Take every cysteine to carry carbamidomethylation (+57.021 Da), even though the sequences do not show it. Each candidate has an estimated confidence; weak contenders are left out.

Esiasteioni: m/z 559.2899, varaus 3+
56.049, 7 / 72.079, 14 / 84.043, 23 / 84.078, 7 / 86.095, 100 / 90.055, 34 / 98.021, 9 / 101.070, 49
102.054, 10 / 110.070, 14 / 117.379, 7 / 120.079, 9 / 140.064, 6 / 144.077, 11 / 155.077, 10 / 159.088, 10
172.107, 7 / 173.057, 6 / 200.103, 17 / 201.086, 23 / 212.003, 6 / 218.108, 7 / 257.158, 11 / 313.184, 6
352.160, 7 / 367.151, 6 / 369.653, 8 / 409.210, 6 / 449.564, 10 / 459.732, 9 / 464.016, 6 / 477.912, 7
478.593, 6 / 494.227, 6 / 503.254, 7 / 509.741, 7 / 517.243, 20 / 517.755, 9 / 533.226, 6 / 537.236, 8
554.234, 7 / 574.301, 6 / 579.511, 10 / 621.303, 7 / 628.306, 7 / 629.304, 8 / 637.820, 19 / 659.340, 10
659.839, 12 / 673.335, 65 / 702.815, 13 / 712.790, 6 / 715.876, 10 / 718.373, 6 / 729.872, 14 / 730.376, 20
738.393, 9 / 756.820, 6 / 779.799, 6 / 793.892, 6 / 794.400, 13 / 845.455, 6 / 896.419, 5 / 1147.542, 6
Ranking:
  IDVHYNPGHIQAIQA (0.99)
PTMs: none
Theoretical neutral mass: 1674.8478 Da
Error: +0.0 ppm
Share of listed intensity explained: 56%
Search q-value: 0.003
Peak assignments:
- 86.10: imm(L/I)
- 673.34: b12 2+
- 101.07: imm(Q)
- 90.06: y1
- 201.09: y2-NH3
- 84.04: imm(Q-NH3)
- 517.24: b9 2+
- 730.38: b13 2+ 13C
- 637.82: b11 2+
- 200.10: y2-H2O
- 729.87: b13 2+
- 110.07: imm(H)
- 72.08: imm(V)
- 629.30: b11-NH3 2+
- 352.16: internal DVH
- 628.31: b5
- 793.89: b14 2+
- 313.18: y3-H2O
- 896.42: b8

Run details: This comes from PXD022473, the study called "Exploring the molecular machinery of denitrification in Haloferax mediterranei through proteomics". The sample material stems from Haloferax mediterranei ATCC 33500. Experimental condition: strain: R-4 (ATCC 33500); material: membrane fraction (detergent micelles); genotype: wild type; treatment: anaerobic with 50 mM nitrate (denitrifying); time: 6 days anaerobic incubation; medium: 20% salt water with 0.5% yeast extract; extract: Triton X-100 solubilised membrane proteins; method: reversed-phase peptide LC, positive ESI QTOF, Auto MS/MS. Enzyme used for proteolysis: trypsin. Acquired with CID fragmentation.